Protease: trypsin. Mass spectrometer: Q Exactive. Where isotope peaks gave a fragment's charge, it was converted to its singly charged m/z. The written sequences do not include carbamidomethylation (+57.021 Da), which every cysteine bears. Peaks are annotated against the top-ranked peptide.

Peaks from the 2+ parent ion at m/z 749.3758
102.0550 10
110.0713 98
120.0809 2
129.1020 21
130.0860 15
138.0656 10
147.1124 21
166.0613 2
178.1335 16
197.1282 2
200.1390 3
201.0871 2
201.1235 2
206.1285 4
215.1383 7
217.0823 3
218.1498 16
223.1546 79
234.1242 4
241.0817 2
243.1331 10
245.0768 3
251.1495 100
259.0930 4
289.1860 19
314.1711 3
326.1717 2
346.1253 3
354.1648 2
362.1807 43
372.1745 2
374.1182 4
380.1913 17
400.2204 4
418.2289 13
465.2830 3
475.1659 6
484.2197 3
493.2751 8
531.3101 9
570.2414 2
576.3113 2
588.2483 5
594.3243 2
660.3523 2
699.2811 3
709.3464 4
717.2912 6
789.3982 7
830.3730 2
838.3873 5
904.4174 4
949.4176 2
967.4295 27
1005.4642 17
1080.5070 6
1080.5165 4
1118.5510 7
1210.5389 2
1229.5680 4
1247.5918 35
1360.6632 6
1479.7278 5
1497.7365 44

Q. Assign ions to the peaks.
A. 102.0550 (E immonium) | 110.0713 (H immonium) | 129.1020 (y1-H2O) | 130.0860 (y1-NH3) | 147.1124 (y1) | 197.1282 (IT-H2O internal) | 200.1390 (y2-H2O) | 201.0871 (EA internal) | 201.1235 (y2-NH3) | 215.1383 (IT internal) | 217.0823 (TD internal) | 218.1498 (y2) | 223.1546 (a2) | 241.0817 (EE-H2O internal) | 243.1331 (LE internal) | 245.0768 (DE internal) | 251.1495 (b2) | 259.0930 (EE internal) | 289.1860 (y3) | 314.1711 (IEA internal) | 346.1253 (TDE internal) | 354.1648 (EEI-H2O internal) | 362.1807 (b3-H2O) | 372.1745 (EEI internal) | 374.1182 (DEE internal) | 380.1913 (b3) | 400.2204 (y4-H2O) | 418.2289 (y4) | 465.2830 (a4) | 475.1659 (TDEE internal) | 484.2197 (b8^2+) | 493.2751 (b4) | 531.3101 (y5) | 576.3113 (b5-H2O) | 594.3243 (b5) | 660.3523 (y6) | 709.3464 (b6) | 789.3982 (y7) | 838.3873 (b7) | 904.4174 (y8) | 949.4176 (b8-H2O) | 967.4295 (b8) | 1005.4642 (y9) | 1080.5165 (b9) | 1118.5510 (y10) | 1229.5680 (y11-H2O) | 1247.5918 (y11) | 1360.6632 (y12) | 1497.7365 (p)

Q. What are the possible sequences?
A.
1) HLEITDEEIEAAK [firm, 99%]

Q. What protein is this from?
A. Adenylosuccinate lyase (DASC09_011580, A0AAV5QGE6, Saccharomycopsis crataegensis), residues 63 to 75.

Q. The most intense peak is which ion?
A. Identity of m/z 251.1495: b2 - the first 2 residues (HL), charge 1+.

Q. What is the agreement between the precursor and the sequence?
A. Referenced to the computed m/z of 749.3752, the error is +0.8 ppm.